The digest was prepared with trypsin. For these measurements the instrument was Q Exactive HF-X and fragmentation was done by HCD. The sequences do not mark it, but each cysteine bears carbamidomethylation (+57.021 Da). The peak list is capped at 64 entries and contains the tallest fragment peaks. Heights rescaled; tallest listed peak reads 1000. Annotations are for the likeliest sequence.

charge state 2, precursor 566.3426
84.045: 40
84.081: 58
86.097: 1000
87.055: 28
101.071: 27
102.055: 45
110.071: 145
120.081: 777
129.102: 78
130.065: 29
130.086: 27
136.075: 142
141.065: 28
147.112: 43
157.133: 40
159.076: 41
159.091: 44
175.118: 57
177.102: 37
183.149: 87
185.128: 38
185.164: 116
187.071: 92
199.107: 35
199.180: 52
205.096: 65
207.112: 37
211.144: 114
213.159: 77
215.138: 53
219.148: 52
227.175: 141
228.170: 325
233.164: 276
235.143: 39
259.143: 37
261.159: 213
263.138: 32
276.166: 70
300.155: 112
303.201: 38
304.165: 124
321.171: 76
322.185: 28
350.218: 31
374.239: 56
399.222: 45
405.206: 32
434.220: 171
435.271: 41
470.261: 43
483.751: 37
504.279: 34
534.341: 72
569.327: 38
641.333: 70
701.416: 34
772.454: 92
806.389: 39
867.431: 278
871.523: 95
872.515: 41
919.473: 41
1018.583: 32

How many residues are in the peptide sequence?
Peptide length = 11 residues.

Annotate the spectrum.
ion	m/z
y1	147.112
y3	303.201
y4	374.239
y7	701.416
y8	772.454
y9	871.523
y10	1018.583
b2	261.159
y1-H2O	129.102
y1-NH3	130.086
a2	233.164
internal LA-CO	157.133
internal AD-CO	159.076
internal LA	185.128
internal VL-CO	185.164
internal AD	187.071
internal VL	213.159
internal ADVL	399.222
Imm-K-NH3	84.081
Imm-L/I	86.097
Imm-F	120.081

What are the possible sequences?
IFVADVLAVGK (prob. 99%)

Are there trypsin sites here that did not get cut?
There are none.

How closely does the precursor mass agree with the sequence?
Error in ppm: +0.6 (calculated m/z 566.3422).

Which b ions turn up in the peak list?
b2.